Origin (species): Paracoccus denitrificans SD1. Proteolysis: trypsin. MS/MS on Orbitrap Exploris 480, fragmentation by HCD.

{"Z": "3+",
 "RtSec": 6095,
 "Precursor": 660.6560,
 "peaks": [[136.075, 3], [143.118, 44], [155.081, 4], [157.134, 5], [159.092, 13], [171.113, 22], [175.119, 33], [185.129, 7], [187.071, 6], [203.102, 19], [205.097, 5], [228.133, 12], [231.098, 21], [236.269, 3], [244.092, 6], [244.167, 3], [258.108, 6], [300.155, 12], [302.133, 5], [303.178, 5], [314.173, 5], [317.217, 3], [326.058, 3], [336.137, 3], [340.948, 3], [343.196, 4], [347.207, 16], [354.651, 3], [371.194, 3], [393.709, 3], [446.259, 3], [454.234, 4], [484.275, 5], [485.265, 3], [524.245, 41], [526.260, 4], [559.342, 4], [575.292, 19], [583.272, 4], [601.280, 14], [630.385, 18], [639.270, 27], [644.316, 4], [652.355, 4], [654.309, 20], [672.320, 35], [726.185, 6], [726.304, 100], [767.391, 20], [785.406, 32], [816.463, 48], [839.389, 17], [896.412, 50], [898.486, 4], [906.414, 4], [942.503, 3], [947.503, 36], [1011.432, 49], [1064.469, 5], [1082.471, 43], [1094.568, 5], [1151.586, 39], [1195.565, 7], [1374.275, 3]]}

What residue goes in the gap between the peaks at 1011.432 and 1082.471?
The peaks are 71.039 apart, matching alanine (A) with residue mass 71.037.

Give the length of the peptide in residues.
Its length is 19 residues.

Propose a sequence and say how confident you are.
TEAEGLALLADGLSDSFDR [very strong]

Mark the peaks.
[(175.119, "y1"), (524.245, "y4"), (639.270, "y5"), (726.304, "y6"), (839.389, "y7"), (896.412, "y8"), (1011.432, "y9"), (1082.471, "y10"), (1195.565, "y11"), (231.098, "b2"), (302.133, "b3"), (601.280, "b6"), (672.320, "b7"), (785.406, "b8"), (898.486, "b9"), (354.651, "y6-H2O 2+"), (1064.469, "y10-H2O"), (583.272, "b6-H2O"), (654.309, "b7-H2O"), (767.391, "b8-H2O"), (203.102, "a2"), (157.134, "internal LA-CO"), (185.129, "internal LA"), (187.071, "internal EG"), (244.092, "internal ADG"), (258.108, "internal AEG"), (300.155, "internal EGL"), (371.194, "internal AEGL")]
Probable second peptide in the scan: GIGFMWALEAVK, charge 2, m/z 661.35; its peaks: b2 171.113, b3 228.133, y3 317.217, y4 446.259, y5 559.342, y6 630.385, y7 816.463, y8 947.503, y9 1094.568, y10 1151.586